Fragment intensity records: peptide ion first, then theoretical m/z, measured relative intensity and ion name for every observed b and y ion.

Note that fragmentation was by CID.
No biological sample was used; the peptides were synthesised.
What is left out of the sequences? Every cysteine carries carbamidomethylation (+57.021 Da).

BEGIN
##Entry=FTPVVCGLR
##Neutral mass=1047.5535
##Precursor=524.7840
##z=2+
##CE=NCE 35
# peak_mz RelativeIntensity ion
175.119 0.004 y_1
249.123 0.070 b_2
253.131 0.001 y_4^2
288.203 0.002 y_2
345.224 0.007 y_3
346.176 0.003 b_3
352.200 0.002 y_6^2
400.726 1.000 y_7^2
445.245 0.011 b_4
451.250 0.008 y_8^2
505.255 0.020 y_4
544.313 0.011 b_5
604.324 0.026 y_5
703.392 0.007 y_6
704.344 0.008 b_6
761.365 0.002 b_7
800.445 0.223 y_7
874.449 0.006 b_8
901.492 0.001 y_8
END

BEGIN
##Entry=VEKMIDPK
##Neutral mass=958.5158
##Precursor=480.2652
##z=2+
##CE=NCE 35
# peak_mz RelativeIntensity ion
147.113 0.015 y_1
229.118 0.011 b_2
244.166 0.624 y_2
301.173 0.001 b_5^2
302.162 0.001 y_5^2
357.213 0.009 b_3
358.686 0.003 b_6^2
359.193 0.008 y_3
366.210 0.016 y_6^2
407.212 0.003 b_7^2
430.731 0.009 y_7^2
488.254 0.035 b_4
601.338 0.014 b_5
603.317 0.024 y_5
716.365 1.000 b_6
731.412 0.034 y_6
813.417 0.004 b_7
860.455 0.001 y_7
END

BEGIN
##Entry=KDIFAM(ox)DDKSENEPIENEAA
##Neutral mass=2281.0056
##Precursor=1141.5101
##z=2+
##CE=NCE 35
# peak_mz RelativeIntensity ion
357.213 0.039 b_3
404.178 0.014 y_4
504.282 0.082 b_4
533.220 0.052 y_5
575.319 0.103 b_5
584.271 0.028 b_10^2
646.304 0.018 y_6
665.810 0.011 y_12^2
722.354 0.092 b_6
723.323 0.023 y_13^2
743.357 0.694 y_7
770.335 0.020 b_13^2
780.837 0.011 y_14^2
837.381 0.322 b_7
854.354 0.026 y_15^2
872.400 0.083 y_8
875.404 0.122 b_15^2
939.925 0.260 b_16^2
952.408 0.378 b_8
963.407 0.030 y_17^2
986.443 0.104 y_9
996.946 0.299 b_17^2
1019.949 0.082 y_18^2
1061.468 0.677 b_18^2
1077.463 0.224 y_19^2
1080.503 0.275 b_9
1096.986 0.619 b_19^2
1115.485 0.077 y_10
1167.535 0.057 b_10
1202.517 0.089 y_11
1296.578 0.227 b_11
1330.612 0.347 y_12
1410.621 0.184 b_12
1445.639 0.362 y_13
1539.663 1.000 b_13
1560.666 0.110 y_14
1636.716 0.033 b_14
1707.701 0.095 y_15
1749.800 0.192 b_15
1778.739 0.103 y_16
1878.843 0.070 b_16
1925.807 0.061 y_17
1992.885 0.003 b_17
END

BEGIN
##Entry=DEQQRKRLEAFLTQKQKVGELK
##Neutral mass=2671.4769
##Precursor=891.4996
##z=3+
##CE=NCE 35
# peak_mz RelativeIntensity ion
260.197 0.044 y_2
273.168 0.001 y_5^2
329.151 0.002 b_5^2
337.216 0.009 y_6^2
373.135 0.020 b_3
389.239 0.019 y_3
393.199 0.004 b_6^2
401.245 0.007 y_7^2
446.261 0.229 y_4
465.293 0.007 y_8^2
471.249 0.065 b_7^2
501.194 0.022 b_4
527.791 0.089 b_8^2
529.322 0.010 y_9^2
545.329 0.212 y_5
579.846 0.031 y_10^2
592.313 0.339 b_9^2
627.831 0.070 b_10^2
636.388 0.022 y_11^2
657.295 0.169 b_5
673.424 0.148 y_6
701.365 0.093 b_11^2
745.440 0.086 y_13^2
757.907 0.304 b_12^2
785.390 0.187 b_6
801.483 0.145 y_7
808.431 0.132 b_13^2
866.504 0.042 y_15^2
872.460 0.234 b_14^2
929.578 0.163 y_8
936.508 0.775 b_15^2
941.491 0.046 b_7
944.554 0.087 y_16^2
1000.537 0.417 b_16^2
1008.602 0.110 y_17^2
1054.575 0.025 b_8
1057.636 0.129 y_9
1064.585 0.923 b_17^2
1086.652 0.064 y_18^2
1114.119 0.525 b_18^2
1142.630 0.264 b_19^2
1150.682 0.123 y_19^2
1158.684 0.163 y_10
1183.618 0.047 b_9
1207.151 1.000 b_20^2
1214.711 0.039 y_20^2
1254.655 0.071 b_10
1263.693 0.221 b_21^2
1271.768 0.059 y_11
1279.232 0.003 y_21^2
1401.723 0.016 b_11
1418.837 0.032 y_12
1489.874 0.082 y_13
1514.807 0.006 b_12
1615.855 0.001 b_13
1618.916 0.008 y_14
1732.000 0.013 y_15
1743.914 0.003 b_14
END

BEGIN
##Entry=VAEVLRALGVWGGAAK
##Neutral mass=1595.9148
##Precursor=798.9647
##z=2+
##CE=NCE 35
# peak_mz RelativeIntensity ion
289.187 0.034 y_3
300.155 0.104 b_3
346.208 0.076 y_4
373.203 0.023 y_8^2
399.224 0.022 b_4
403.230 0.229 y_5
426.769 0.022 b_8^2
455.279 0.134 b_9^2
465.264 0.009 y_10^2
504.814 0.022 b_10^2
512.308 0.051 b_5
543.314 0.029 y_11^2
589.309 0.572 y_6
597.853 0.063 b_11^2
599.856 0.070 y_12^2
626.364 0.253 b_12^2
649.391 0.484 y_13^2
654.875 0.137 b_13^2
668.409 0.266 b_6
688.378 0.135 y_7
690.393 0.041 b_14^2
713.912 0.222 y_14^2
725.912 0.097 b_15^2
739.446 0.171 b_7
745.399 0.540 y_8
749.430 0.152 y_15^2
852.530 0.450 b_8
858.483 0.152 y_9
909.552 0.223 b_9
929.520 0.193 y_10
1008.620 1.000 b_10
1085.621 0.102 y_11
1194.699 0.394 b_11
1198.705 0.096 y_12
1251.721 0.131 b_12
1297.774 0.037 y_13
1308.742 0.134 b_13
1379.779 0.326 b_14
1426.817 0.018 y_14
1450.817 0.374 b_15
1497.854 0.004 y_15
END

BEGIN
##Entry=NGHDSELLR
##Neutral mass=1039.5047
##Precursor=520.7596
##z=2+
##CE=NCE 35
# peak_mz RelativeIntensity ion
172.072 0.004 b_2
175.119 0.026 y_1
256.098 0.001 b_5^2
288.203 0.020 y_2
309.131 0.046 b_3
309.184 0.046 y_5^2
377.162 0.003 b_7^2
401.287 0.049 y_3
424.158 0.048 b_4
433.704 0.003 b_8^2
435.227 1.000 y_7^2
463.738 0.095 y_8^2
530.330 0.021 y_4
617.362 0.121 y_5
640.232 0.021 b_6
732.389 0.285 y_6
753.316 0.019 b_7
866.400 0.036 b_8
869.448 0.020 y_7
926.469 0.002 y_8
END

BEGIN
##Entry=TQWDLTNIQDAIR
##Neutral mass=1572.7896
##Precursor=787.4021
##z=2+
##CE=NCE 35
# peak_mz RelativeIntensity ion
230.114 0.086 b_2
288.203 0.065 y_2
358.208 0.005 y_6^2
359.240 0.115 y_3
415.230 0.031 y_7^2
416.193 0.107 b_3
474.267 0.337 y_4
522.296 0.010 y_9^2
531.220 0.115 b_4
579.809 0.022 y_10^2
602.326 0.729 y_5
644.304 0.248 b_5
672.849 0.595 y_11^2
715.410 0.345 y_6
736.878 0.035 y_12^2
745.352 0.212 b_6
829.453 0.710 y_7
859.394 0.091 b_7
930.500 1.000 y_8
972.479 0.318 b_8
1043.584 0.340 y_9
1100.537 0.145 b_9
1158.611 0.441 y_10
1215.564 0.079 b_10
1286.601 0.055 b_11
1344.691 0.849 y_11
1399.685 0.212 b_12
END

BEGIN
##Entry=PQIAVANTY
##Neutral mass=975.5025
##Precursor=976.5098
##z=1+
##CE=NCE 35
# peak_mz RelativeIntensity ion
283.129 0.004 y_2
339.203 0.345 b_3
397.172 0.014 y_3
410.240 0.461 b_4
468.209 0.023 y_4
509.308 1.000 b_5
567.277 0.083 y_5
580.345 0.856 b_6
638.314 0.138 y_6
694.388 0.664 b_7
751.398 0.282 y_7
795.436 0.917 b_8
879.457 0.010 y_8
END

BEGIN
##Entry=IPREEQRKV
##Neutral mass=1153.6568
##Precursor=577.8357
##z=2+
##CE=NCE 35
# peak_mz RelativeIntensity ion
211.144 0.005 b_2
246.181 0.024 y_2
367.245 0.033 b_3
394.717 0.003 y_6^2
402.282 0.008 y_3
455.249 0.190 b_7^2
472.767 0.079 y_7^2
496.288 0.085 b_4
519.296 1.000 b_8^2
521.294 0.076 y_8^2
530.341 0.293 y_4
625.330 0.250 b_5
659.383 0.050 y_5
753.389 0.049 b_6
788.426 0.064 y_6
909.490 0.012 b_7
944.527 0.003 y_7
1041.580 0.002 y_8
END

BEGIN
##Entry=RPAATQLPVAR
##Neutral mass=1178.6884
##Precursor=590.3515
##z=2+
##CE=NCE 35
# peak_mz RelativeIntensity ion
175.119 0.098 y_1
246.156 0.018 y_2
249.145 0.005 b_5^2
254.161 0.024 b_2
278.184 0.003 y_5^2
313.174 0.010 b_6^2
325.198 0.015 b_3
342.214 0.004 y_6^2
345.224 0.015 y_3
369.716 0.055 b_7^2
392.737 0.006 y_7^2
396.235 0.031 b_4
418.243 0.108 b_8^2
428.256 0.005 y_8^2
442.277 0.140 y_4
467.777 0.051 b_9^2
497.283 0.030 b_5
503.296 0.076 b_10^2
512.301 0.158 y_10^2
555.361 0.100 y_5
625.342 0.121 b_6
683.420 0.076 y_6
738.426 0.525 b_7
784.468 0.118 y_7
835.478 0.023 b_8
855.505 0.139 y_8
926.542 0.141 y_9
934.547 0.227 b_9
1005.584 0.444 b_10
1023.595 1.000 y_10
END